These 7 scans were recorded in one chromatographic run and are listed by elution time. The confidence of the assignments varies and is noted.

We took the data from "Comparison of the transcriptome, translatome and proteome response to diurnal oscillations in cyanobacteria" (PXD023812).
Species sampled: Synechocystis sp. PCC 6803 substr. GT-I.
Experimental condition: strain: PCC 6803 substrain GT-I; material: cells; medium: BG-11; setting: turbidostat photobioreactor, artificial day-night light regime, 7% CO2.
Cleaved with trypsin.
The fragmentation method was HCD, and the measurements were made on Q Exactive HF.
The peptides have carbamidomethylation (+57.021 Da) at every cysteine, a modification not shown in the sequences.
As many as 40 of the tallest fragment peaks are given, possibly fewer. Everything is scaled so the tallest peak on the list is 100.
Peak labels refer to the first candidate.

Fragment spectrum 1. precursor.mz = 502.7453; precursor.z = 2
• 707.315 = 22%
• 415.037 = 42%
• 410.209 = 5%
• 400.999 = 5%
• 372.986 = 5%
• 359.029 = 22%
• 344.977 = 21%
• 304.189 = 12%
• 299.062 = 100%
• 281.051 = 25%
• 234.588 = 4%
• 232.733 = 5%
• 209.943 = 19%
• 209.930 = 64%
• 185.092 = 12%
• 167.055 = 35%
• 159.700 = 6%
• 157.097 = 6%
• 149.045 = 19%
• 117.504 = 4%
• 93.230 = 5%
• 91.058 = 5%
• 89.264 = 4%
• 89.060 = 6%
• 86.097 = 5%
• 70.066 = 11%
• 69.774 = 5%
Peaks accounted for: 707.32 [y6], 185.09 [b2], 70.07 [imm P], 157.10 [a2], 86.10 [imm L/I]
Peptide call: SPLTCEAAR
Probability: 90%
Competing matches: none
PTMs: only the fixed ones | Formula: C40H69N13O15S | Intensity explained: 12% | Protein's organism: Synechocystis sp.

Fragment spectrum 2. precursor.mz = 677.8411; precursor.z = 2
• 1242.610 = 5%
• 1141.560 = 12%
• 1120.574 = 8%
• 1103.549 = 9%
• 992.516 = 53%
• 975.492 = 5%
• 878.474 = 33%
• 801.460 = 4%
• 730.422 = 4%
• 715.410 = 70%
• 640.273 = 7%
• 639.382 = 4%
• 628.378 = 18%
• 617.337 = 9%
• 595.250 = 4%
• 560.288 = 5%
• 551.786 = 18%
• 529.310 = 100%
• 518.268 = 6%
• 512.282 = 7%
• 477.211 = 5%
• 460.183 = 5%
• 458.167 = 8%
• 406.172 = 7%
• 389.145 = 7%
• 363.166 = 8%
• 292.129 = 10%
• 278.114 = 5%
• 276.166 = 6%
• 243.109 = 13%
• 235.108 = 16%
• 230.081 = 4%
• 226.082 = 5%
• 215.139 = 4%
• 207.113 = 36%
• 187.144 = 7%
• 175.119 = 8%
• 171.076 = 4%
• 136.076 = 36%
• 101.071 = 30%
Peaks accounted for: 529.31 [y5], 715.41 [y7], 992.52 [y9], 136.08 [imm Y], 207.11 [a2], 878.47 [y8], 101.07 [imm Q], 628.38 [y6], 551.79 [y10-18^2], 235.11 [b2], 243.11 [int(QN)], 292.13 [int(YQ)], 1103.55 [y10-17], 175.12 [y1], 363.17 [b3], 1120.57 [y10], 406.17 [int(YQN)], 512.28 [y5-17], 640.27 [b5], 276.17 [y2], 975.49 [y9-17], 477.21 [b4], 278.11 [int(NY)], 460.18 [b4-17]
Peptide call: AYQNYSVPGVTR
Probability: 99%
Competing matches: none
PTMs: none | Formula: C60H91N17O19 | Intensity explained: 84% | Protein's organism: Synechocystis sp.

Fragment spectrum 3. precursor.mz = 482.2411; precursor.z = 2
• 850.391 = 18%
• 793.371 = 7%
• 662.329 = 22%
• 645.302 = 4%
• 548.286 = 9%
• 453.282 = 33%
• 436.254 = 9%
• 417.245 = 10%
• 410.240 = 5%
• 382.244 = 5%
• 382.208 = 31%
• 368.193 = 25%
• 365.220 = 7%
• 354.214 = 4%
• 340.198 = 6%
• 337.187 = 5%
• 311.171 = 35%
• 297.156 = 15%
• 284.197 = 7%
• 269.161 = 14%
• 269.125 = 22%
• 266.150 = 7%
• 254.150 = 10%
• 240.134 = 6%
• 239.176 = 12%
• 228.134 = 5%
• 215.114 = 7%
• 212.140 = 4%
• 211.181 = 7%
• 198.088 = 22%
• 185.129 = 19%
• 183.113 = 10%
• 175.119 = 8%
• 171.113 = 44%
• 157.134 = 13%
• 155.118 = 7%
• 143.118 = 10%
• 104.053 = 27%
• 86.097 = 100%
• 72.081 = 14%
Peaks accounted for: 86.10 [imm L/I], 171.11 [b2], 104.05 [imm M], 662.33 [y5], 850.39 [y7], 143.12 [a2], 417.25 [y3], 548.29 [y4], 175.12 [y1], 793.37 [y6], 645.30 [y5-17]
Peptide call: LGMNMIER
Probability: 99%
Competing matches: none
PTMs: none | Formula: C39H70N12O12S2 | Intensity explained: 42% | Protein's organism: Synechocystis sp.

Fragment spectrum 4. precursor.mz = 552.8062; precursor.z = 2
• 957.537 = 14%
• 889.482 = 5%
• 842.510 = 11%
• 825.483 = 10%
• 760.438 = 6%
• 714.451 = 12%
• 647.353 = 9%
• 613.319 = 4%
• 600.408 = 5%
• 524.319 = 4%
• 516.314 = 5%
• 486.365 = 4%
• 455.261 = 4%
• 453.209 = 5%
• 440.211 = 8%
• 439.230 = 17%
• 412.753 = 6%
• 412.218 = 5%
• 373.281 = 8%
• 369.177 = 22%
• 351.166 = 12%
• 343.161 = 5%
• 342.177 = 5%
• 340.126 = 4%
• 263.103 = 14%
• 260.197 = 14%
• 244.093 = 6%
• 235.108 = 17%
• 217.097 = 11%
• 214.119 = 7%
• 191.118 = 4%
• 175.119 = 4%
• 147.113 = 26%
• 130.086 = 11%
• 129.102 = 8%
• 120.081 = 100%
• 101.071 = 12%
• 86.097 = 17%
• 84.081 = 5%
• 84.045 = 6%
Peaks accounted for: 120.08 [imm F], 147.11 [y1], 86.10 [imm L/I], 235.11 [a2], 260.20 [y2], 957.54 [y8], 263.10 [b2], 101.07 [imm Q], 714.45 [y6], 842.51 [y7], 130.09 [y1-17], 825.48 [y7-17], 373.28 [y3], 129.10 [y1-18], 84.05 [imm Q-17], 244.09 [int(DQ)], 342.18 [int(NNL)], 600.41 [y5], 84.08 [imm K-17], 455.26 [int(NNLL)], 486.37 [y4]
Peptide call: FDQNNLLIK
Probability: 99%
Competing matches: none
PTMs: none | Formula: C50H81N13O15 | Intensity explained: 68% | Protein's organism: Synechocystis sp.

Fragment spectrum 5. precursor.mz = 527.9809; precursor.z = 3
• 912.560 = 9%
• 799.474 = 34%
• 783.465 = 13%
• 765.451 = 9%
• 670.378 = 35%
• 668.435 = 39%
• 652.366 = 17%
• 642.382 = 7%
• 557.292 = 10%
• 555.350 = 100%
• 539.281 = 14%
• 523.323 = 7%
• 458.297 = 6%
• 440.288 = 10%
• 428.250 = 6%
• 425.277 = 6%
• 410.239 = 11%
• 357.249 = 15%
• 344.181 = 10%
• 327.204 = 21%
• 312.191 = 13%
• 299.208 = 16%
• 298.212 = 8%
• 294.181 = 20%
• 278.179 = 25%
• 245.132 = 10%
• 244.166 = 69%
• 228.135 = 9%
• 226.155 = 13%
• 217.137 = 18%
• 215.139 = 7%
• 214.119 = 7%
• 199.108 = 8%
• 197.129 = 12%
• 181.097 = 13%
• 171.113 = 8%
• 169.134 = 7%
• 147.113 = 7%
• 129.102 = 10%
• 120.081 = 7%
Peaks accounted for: 555.35 [y5], 244.17 [y2], 668.44 [y6], 670.38 [b7], 799.47 [y7], 278.18 [y5^2], 327.20 [b4], 294.18 [int(LPT-18)], 217.14 [int(LM-28)], 652.37 [b7-18], 299.21 [a4], 357.25 [y3], 181.10 [int(PT-18)], 312.19 [int(LPT)], 783.47 [b8], 226.16 [y2-18], 197.13 [int(IT-18)], 440.29 [b5], 245.13 [int(LM)], 344.18 [int(ITE)], 129.10 [y1-18], 228.14 [b3], 912.56 [y8], 765.45 [b8-18], 171.11 [b2], 199.11 [int(PT)], 147.11 [y1], 214.12 [int(GGV)], 642.38 [a7], 215.14 [int(IT)], 523.32 [b6-18], 425.28 [int(LPTL)], 458.30 [y4]
Peptide call: IGGVITELMLPTLPK
Probability: 99%
Competing matches: none
PTMs: none | Formula: C73H128N16O20S | Intensity explained: 91% | Protein's organism: Synechocystis sp.

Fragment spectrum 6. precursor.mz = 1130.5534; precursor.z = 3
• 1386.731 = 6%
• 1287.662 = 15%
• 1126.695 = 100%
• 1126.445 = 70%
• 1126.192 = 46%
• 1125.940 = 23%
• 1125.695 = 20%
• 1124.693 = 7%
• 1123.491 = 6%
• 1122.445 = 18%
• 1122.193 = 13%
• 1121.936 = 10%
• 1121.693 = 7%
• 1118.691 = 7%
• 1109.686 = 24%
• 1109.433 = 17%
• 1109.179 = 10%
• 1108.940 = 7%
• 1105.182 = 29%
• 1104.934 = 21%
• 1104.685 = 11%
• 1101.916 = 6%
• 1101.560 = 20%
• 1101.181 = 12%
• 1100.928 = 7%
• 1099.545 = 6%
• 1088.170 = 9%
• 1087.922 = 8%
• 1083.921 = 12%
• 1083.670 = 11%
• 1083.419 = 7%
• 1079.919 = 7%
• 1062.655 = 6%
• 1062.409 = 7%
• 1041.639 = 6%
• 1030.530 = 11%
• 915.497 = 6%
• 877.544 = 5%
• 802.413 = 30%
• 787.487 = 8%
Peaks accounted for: 802.41 [y7], 1101.56 [y10], 1287.66 [y12], 1030.53 [y9], 1099.55 [b10], 915.50 [y8], 1386.73 [y13]
Peptide call: DLVNDVAMQIAACPNVEYVSVADIPQEMVAK
Probability: 60%
Competing matches: none

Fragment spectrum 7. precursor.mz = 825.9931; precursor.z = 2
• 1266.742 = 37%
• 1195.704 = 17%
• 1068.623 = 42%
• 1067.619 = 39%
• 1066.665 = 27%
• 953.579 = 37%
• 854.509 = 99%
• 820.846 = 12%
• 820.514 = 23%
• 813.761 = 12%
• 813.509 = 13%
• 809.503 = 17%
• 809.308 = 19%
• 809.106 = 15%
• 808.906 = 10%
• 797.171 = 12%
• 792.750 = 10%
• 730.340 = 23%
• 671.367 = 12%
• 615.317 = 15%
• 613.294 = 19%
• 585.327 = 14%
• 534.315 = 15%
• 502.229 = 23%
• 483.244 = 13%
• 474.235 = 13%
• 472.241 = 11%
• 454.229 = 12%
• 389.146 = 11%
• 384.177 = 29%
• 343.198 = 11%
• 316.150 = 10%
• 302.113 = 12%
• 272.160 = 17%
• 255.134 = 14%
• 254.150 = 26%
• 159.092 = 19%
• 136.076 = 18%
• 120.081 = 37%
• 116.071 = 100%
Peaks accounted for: 854.51 [y8], 953.58 [y9], 1266.74 [y12], 1066.67 [y10], 254.15 [b3-18], 1195.70 [y11], 272.16 [b3], 585.33 [b6], 343.20 [int(SAIA)]
Peptide call: ISAIAELVPVLEAVAR
Probability: 90%
Competing matches: none
PTMs: none | Formula: C75H131N19O22 | Intensity explained: 31% | Protein's organism: Synechocystis sp.